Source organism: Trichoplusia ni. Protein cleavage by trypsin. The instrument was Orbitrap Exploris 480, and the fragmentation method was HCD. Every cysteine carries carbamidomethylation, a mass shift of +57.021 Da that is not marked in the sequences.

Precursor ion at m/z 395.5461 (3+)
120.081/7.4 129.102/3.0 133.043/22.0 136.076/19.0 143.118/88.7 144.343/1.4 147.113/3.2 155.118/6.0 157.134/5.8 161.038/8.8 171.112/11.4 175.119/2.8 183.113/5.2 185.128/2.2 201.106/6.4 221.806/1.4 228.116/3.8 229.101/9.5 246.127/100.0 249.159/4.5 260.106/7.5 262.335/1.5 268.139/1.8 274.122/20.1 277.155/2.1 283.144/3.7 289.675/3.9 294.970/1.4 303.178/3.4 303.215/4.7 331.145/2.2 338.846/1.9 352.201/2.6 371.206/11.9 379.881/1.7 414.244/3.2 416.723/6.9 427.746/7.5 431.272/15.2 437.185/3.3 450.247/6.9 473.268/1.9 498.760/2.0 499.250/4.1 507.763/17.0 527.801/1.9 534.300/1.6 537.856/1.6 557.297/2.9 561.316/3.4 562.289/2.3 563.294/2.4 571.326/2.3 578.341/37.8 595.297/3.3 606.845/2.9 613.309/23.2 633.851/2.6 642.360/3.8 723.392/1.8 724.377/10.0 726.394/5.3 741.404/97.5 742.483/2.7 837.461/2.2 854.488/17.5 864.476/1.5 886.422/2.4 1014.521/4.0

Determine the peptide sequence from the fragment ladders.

Since the precursor at m/z 395.5461 has charge 3+, its neutral mass is 1183.616 Da.

y ladder (C-terminus first), start = water + proton (19.018):
y1 147.113: +128.095 = K
y2 303.215: +156.102 = R
y3 431.272: +128.057 = Q
y4 578.341: +147.069 = F
y5 741.404: +163.063 = Y
y6 854.488: +113.084 = L/I
y7 1014.521: +160.033 = C(+57.02)
From the last y ion to the whole peptide (MH+): 170.10 = a mass that would fit A + V, or G + L/I

b ions, from the N-terminus, starting at a proton (1.007):
b2 171.112: +170.105 = a mass that would fit A + V, or G + L/I
b3 331.145: +160.033 = C(+57.02)

Reading, N- to C-terminus: [gap 170.105]CLYFQRK (unresolved stretches are given as masses). Any L could be I.

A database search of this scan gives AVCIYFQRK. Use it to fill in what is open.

AV accounts for the 170.105 gap (calc. 170.106).
Total: 1183.617 Da calculated, 1183.616 Da from the precursor.

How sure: firm
Annotation: 147.113: y1 +K, 303.215: y2 +R, 431.272: y3 +Q, 578.341: y4 +F, 289.675: y4^2, 741.404: y5 +Y, 371.206: y5^2, 854.488: y6 +I, 427.746: y6^2, 1014.521: y7 +C, 507.763: y7^2, 338.846: y7^3, 557.297: y8^2 +V, 171.112: b2 +AV, 331.145: b3 +C, 129.102: y1-18, 414.244: y3-17, 561.316: y4-17, 724.377: y5-17, 837.461: y6-17, 499.250: y7-17^2, 143.118: a2, 246.127: int(CI-28), 249.159: int(IY-28), 260.106: int(VC), 274.122: int(CI), 277.155: int(IY), 437.185: int(CIY), 595.297: int(YFQR), 120.081: F immonium, 133.043: C(cam) immonium, 136.076: Y immonium